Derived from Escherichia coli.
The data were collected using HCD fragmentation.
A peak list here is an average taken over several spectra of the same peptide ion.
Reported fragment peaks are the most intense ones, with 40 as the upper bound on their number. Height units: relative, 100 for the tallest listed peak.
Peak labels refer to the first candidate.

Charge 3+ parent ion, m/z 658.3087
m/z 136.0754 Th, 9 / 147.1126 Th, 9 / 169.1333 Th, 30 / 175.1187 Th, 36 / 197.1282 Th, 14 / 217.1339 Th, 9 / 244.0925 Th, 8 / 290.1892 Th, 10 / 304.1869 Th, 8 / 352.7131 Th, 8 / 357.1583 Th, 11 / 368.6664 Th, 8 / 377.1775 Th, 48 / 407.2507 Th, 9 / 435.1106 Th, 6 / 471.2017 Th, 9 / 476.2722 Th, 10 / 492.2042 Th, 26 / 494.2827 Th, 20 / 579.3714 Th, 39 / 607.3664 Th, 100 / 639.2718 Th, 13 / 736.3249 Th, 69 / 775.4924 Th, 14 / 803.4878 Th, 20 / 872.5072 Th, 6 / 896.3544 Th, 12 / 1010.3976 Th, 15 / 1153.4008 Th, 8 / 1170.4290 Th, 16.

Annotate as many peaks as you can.
y1 175.1187, y3 377.1775, y4 492.2042, y5 639.2718, y6 736.3249, y6++ 368.6664, y7 896.3544, y8 1010.3976, y9 1170.4290, b3 407.2507, b4 494.2827, b5 607.3664, b5++ 304.1869, b6++ 352.7131, b7 803.4878, y9-NH3 1153.4008, b4-H2O 476.2722, a5 579.3714, a7 775.4924, PV-CO internal 169.1333, PV internal 197.1282, PVC(cam) internal 357.1583, C(cam)NC(cam) internal 435.1106, PVC(cam)N internal 471.2017

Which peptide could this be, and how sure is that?
RLHSIPVC(cam)NC(cam)PFN(deam)SDR - confident, 99%

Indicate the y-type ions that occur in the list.
y1, y3, y4, y5, y6, y7, y8 and y9.

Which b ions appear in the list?
b3, b4, b5, b6 and b7.

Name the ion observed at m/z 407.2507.
What appears at m/z 407.2507 is b3, namely the first 3 residues (RLH), charge 1+.